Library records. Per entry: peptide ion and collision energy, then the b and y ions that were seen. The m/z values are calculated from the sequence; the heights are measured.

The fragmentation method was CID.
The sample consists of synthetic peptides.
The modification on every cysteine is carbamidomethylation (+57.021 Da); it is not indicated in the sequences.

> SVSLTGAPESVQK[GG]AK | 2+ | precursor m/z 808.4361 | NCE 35
- pk 452.248 3 "y7++"
- pk 460.288 3 "y3+"
- pk 488.271 3 "b5+"
- pk 500.775 4 "y8++"
- pk 545.293 1 "b6+"
- pk 564.804 1 "y10++"
- pk 588.346 7 "y4+"
- pk 615.328 5 "y11++"
- pk 616.330 6 "b7+"
- pk 671.870 5 "y12++"
- pk 687.415 2 "y5+"
- pk 715.386 16 "y13++"
- pk 774.447 6 "y6+"
- pk 903.489 1 "y7+"
- pk 1000.542 100 "y8+"
- pk 1071.579 9 "y9+"
- pk 1128.601 28 "y10+"
- pk 1229.648 12 "y11+"
- pk 1398.722 2 "b13+"
- pk 1469.759 2 "b14+"

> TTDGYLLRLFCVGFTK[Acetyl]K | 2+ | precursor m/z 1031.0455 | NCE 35
- pk 317.218 5 "y2+"
- pk 418.266 5 "y3+"
- pk 460.745 1 "b8++"
- pk 517.287 1 "b9++"
- pk 538.214 1 "b5+"
- pk 565.334 3 "y4+"
- pk 571.307 1 "y9++"
- pk 590.822 1 "b10++"
- pk 622.356 29 "y5+"
- pk 649.358 2 "y10++"
- pk 651.298 1 "b6+"
- pk 705.900 3 "y11++"
- pk 720.371 1 "b12++"
- pk 721.424 13 "y6+"
- pk 748.882 2 "b13++"
- pk 762.442 5 "y12++"
- pk 764.383 1 "b7+"
- pk 822.416 3 "b14++"
- pk 843.974 2 "y13++"
- pk 872.484 100 "y14++"
- pk 881.455 24 "y7+"
- pk 920.484 18 "b8+"
- pk 929.998 13 "y15++"
- pk 957.993 5 "b16++"
- pk 980.522 2 "y16++"
- pk 1141.607 12 "y9+"
- pk 1180.636 29 "b10+"
- pk 1297.708 11 "y10+"
- pk 1340.667 13 "b11+"
- pk 1410.793 6 "y11+"
- pk 1439.735 33 "b12+"
- pk 1496.757 7 "b13+"
- pk 1523.877 2 "y12+"
- pk 1643.825 21 "b14+"
- pk 1743.961 8 "y14+"
- pk 1744.873 17 "b15+"
- pk 1914.978 6 "b16+"

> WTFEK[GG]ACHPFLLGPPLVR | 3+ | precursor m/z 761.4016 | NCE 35
- pk 288.134 12 "b2+"
- pk 376.245 2 "y7++"
- pk 387.271 3 "y3+"
- pk 403.695 5 "b5++"
- pk 432.787 2 "y8++"
- pk 435.203 2 "b3+"
- pk 439.214 4 "b6++"
- pk 484.324 3 "y4+"
- pk 506.321 2 "y9++"
- pk 519.229 5 "b7++"
- pk 554.847 21 "y10++"
- pk 564.245 15 "b4+"
- pk 581.377 31 "y5+"
- pk 587.759 8 "b8++"
- pk 623.377 12 "y11++"
- pk 636.285 6 "b9++"
- pk 638.398 55 "y6+"
- pk 703.392 18 "y12++"
- pk 709.819 11 "b10++"
- pk 738.911 41 "y13++"
- pk 751.482 37 "y7+"
- pk 766.361 2 "b11++"
- pk 806.383 7 "b5+"
- pk 822.903 14 "b12++"
- pk 851.414 18 "b13++"
- pk 859.980 24 "y14++"
- pk 864.567 16 "y8+"
- pk 877.420 10 "b6+"
- pk 899.940 6 "b14++"
- pk 924.501 31 "y15++"
- pk 948.467 6 "b15++"
- pk 998.035 100 "y16++"
- pk 1005.009 4 "b16++"
- pk 1011.635 15 "y9+"
- pk 1037.451 6 "b7+"
- pk 1048.559 12 "y17++"
- pk 1054.543 9 "b17++"
- pk 1108.688 14 "y10+"
- pk 1174.510 10 "b8+"
- pk 1245.747 3 "y11+"

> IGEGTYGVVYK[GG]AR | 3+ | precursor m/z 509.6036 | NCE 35
- pk 171.113 8 "b2+"
- pk 175.119 4 "y1+"
- pk 244.651 3 "y3++"
- pk 246.156 20 "y2+"
- pk 300.155 6 "b3+"
- pk 326.182 46 "y4++"
- pk 357.177 2 "b4+"
- pk 375.716 49 "y5++"
- pk 425.251 7 "y6++"
- pk 453.761 8 "y7++"
- pk 458.225 2 "b5+"
- pk 488.294 43 "y3+"
- pk 535.293 4 "y8++"
- pk 585.817 5 "y9++"
- pk 614.328 40 "y10++"
- pk 621.288 7 "b6+"
- pk 641.327 3 "b11++"
- pk 651.357 100 "y4+"
- pk 676.846 1 "b12++"
- pk 678.309 13 "b7+"
- pk 678.849 95 "y11++"
- pk 707.360 82 "y12++"
- pk 750.426 36 "y5+"
- pk 777.378 50 "b8+"
- pk 849.494 2 "y6+"
- pk 876.446 18 "b9+"
- pk 906.516 3 "y7+"

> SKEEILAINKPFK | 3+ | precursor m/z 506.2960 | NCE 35
- pk 216.134 7 "b2+"
- pk 294.181 1 "y2+"
- pk 317.190 3 "y5++"
- pk 345.177 3 "b3+"
- pk 350.697 2 "b6++"
- pk 373.732 8 "y6++"
- pk 386.216 2 "b7++"
- pk 391.234 9 "y3+"
- pk 409.250 9 "y7++"
- pk 442.758 1 "b8++"
- pk 465.792 7 "y8++"
- pk 474.219 3 "b4+"
- pk 519.329 3 "y4+"
- pk 522.334 4 "y9++"
- pk 586.856 7 "y10++"
- pk 587.304 22 "b5+"
- pk 633.372 23 "y5+"
- pk 651.377 100 "y11++"
- pk 685.888 3 "b12++"
- pk 700.388 9 "b6+"
- pk 746.456 14 "y6+"
- pk 771.425 16 "b7+"
- pk 817.493 16 "y7+"
- pk 884.509 3 "b8+"
- pk 930.577 3 "y8+"

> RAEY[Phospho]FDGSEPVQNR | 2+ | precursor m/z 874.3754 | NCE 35
- pk 289.162 2 "y2+"
- pk 357.188 5 "b3+"
- pk 415.212 2 "y7++"
- pk 417.220 7 "y3+"
- pk 460.171 2 "b7++"
- pk 501.236 1 "y9++"
- pk 516.289 1 "y4+"
- pk 574.770 2 "y10++"
- pk 600.218 3 "b4+"
- pk 613.342 69 "y5+"
- pk 696.285 2 "y11++"
- pk 730.298 2 "b12++"
- pk 742.384 7 "y6+"
- pk 747.286 6 "b5+"
- pk 760.806 2 "y12++"
- pk 796.325 2 "y13++"
- pk 829.416 5 "y7+"
- pk 862.313 100 "b6+"
- pk 886.438 91 "y8+"
- pk 919.335 3 "b7+"
- pk 1001.465 6 "y9+"
- pk 1006.367 2 "b8+"
- pk 1135.409 46 "b9+"
- pk 1148.533 3 "y10+"
- pk 1331.530 9 "b11+"
- pk 1391.563 6 "y11+"
- pk 1459.589 4 "b12+"
- pk 1520.605 5 "y12+"
- pk 1573.632 4 "b13+"
- pk 1591.642 4 "y13+"

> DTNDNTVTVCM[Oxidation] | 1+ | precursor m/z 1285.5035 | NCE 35
- pk 425.152 3 "y3+"
- pk 446.152 1 "b4+"
- pk 526.200 38 "y4+"
- pk 560.195 3 "b5+"
- pk 625.268 13 "y5+"
- pk 661.242 4 "b6+"
- pk 726.316 18 "y6+"
- pk 760.311 22 "b7+"
- pk 840.359 6 "y7+"
- pk 861.358 19 "b8+"
- pk 955.386 3 "y8+"
- pk 960.427 100 "b9+"
- pk 1069.429 6 "y9+"
- pk 1120.458 27 "b10+"
- pk 1170.477 4 "y10+"

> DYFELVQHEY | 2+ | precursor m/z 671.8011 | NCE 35
- pk 279.098 29 "b2+"
- pk 311.124 12 "y2+"
- pk 338.158 2 "y5++"
- pk 394.701 1 "y6++"
- pk 426.166 20 "b3+"
- pk 448.183 77 "y3+"
- pk 459.222 6 "y7++"
- pk 516.743 21 "b8++"
- pk 532.756 46 "y8++"
- pk 555.209 47 "b4+"
- pk 576.241 70 "y4+"
- pk 581.264 77 "b9++"
- pk 614.288 6 "y9++"
- pk 675.310 19 "y5+"
- pk 767.361 100 "b6+"
- pk 788.394 47 "y6+"
- pk 895.420 37 "b7+"
- pk 917.436 87 "y7+"
- pk 1032.479 45 "b8+"
- pk 1064.505 51 "y8+"
- pk 1161.521 71 "b9+"

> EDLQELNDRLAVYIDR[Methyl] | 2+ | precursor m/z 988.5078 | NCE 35
- pk 510.303 11 "y8++"
- pk 580.309 5 "y4+"
- pk 615.262 2 "b5+"
- pk 624.838 2 "y10++"
- pk 679.377 2 "y5+"
- pk 681.380 7 "y11++"
- pk 750.414 3 "y6+"
- pk 863.499 5 "y7+"
- pk 866.473 100 "y14++"
- pk 923.987 15 "y15++"
- pk 957.416 8 "b8+"
- pk 1019.600 4 "y8+"
- pk 1113.517 1 "b9+"
- pk 1226.601 2 "b10+"
- pk 1396.707 4 "b12+"
- pk 1672.854 3 "b14+"
- pk 1787.881 20 "b15+"